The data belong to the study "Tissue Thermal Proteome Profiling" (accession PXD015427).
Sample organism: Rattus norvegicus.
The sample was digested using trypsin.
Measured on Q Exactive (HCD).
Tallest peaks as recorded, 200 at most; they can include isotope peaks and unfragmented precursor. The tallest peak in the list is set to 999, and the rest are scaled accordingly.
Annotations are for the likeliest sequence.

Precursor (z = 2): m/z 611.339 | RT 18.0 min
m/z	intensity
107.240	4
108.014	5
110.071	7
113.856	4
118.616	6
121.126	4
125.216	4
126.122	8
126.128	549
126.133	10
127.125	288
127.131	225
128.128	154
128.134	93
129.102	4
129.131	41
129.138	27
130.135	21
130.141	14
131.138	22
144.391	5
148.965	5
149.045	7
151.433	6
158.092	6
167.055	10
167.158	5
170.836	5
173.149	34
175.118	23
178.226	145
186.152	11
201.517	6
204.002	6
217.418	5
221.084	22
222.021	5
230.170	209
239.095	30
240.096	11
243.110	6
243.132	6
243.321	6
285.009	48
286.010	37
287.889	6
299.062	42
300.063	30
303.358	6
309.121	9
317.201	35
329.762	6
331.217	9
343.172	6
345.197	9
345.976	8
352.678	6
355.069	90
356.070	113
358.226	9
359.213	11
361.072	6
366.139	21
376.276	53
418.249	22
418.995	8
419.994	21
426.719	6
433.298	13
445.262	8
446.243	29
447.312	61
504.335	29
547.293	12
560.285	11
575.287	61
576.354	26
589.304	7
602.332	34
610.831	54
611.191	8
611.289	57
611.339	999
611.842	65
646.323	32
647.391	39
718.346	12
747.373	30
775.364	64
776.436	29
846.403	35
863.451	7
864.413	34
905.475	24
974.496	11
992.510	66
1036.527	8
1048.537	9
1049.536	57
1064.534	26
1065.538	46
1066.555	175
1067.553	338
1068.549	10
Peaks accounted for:
ion	m/z
tag reporter	126.122
tag reporter	126.128
tag reporter	126.133
tag reporter	127.125
tag reporter	127.131
tag reporter	128.128
tag reporter	128.134
tag reporter	129.131
tag reporter	129.138
tag reporter	130.135
tag reporter	130.141
tag reporter	131.138
intact tag	230.170
b1	317.201
y1	376.276
a2	418.249
b2	446.243
y2	447.312
a3	547.293
b3	575.287
y3	576.354
prec-H2O²⁺	602.332
prec²⁺	611.339
prec²⁺+i	611.842
b4	646.323
y4	647.391
a5	747.373
b5	775.364
y5	776.436
b6	846.403
y6	905.475
Proposed peptide: (tmt)-SEEAEAK(tmt) 0.99
Formula: C46[13C]8H90N10[15N]2O19
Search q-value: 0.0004
Organism: Rattus norvegicus
Measured neutral mass: 1220.663 Da
Order not fixed by the main ion series: none